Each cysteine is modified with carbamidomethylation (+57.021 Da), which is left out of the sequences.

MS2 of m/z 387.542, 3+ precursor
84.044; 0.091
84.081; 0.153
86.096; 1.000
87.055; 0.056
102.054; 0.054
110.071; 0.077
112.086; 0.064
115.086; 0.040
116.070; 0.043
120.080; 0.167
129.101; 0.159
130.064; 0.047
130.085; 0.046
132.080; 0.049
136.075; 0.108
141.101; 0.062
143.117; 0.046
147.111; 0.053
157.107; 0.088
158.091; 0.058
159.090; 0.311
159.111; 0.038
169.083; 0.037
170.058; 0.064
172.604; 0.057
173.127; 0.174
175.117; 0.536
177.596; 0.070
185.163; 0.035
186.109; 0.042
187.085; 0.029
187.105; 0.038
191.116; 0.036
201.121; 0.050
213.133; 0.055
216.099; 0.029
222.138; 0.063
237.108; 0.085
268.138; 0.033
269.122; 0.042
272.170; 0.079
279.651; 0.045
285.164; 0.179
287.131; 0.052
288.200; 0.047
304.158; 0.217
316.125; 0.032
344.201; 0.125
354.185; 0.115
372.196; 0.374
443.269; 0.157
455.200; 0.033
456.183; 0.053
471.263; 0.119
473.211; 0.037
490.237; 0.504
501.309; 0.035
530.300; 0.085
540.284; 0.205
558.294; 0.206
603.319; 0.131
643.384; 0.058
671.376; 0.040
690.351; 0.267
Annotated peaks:
175.117,y1
304.158,y2
490.237,y3
603.319,y4
690.351,y5
285.164,b2
372.196,b3
471.263,b4
558.294,b5
279.651,b5²⁺
671.376,b6
157.107,y1-H2O
158.091,y1-NH3
287.131,y2-NH3
473.211,y3-NH3
237.108,y3-NH3²⁺
268.138,b2-NH3
354.185,b3-H2O
177.596,b3-H2O²⁺
540.284,b5-H2O
344.201,a3
443.269,a4
530.300,a5
643.384,a6
159.111,internal SV-CO
173.127,internal SL-CO
187.105,internal SV
201.121,internal SL
316.125,internal WE
84.044,E-H2O immonium
86.096,L/I immonium
102.054,E immonium
112.086,R-NH3 immonium
159.090,W immonium
Interpretation: RQSVSLWER
Estimated confidence: fairly high, 90%
Chemical formula: C50H81N17O15; Bond coverage: 7 of 8; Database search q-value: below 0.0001; Source protein: Photosystem II protein D1 (psbA, A0T0G9); Species: Phaeodactylum tricornutum; Order not fixed by the main ion series: R1-Q2

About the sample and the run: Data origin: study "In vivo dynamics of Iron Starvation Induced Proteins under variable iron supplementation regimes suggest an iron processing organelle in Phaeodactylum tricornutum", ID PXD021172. The sample derives from Phaeodactylum tricornutum. Conditions of this sample: material: cells. Proteolysis: trypsin. These spectra were measured on Q Exactive Plus.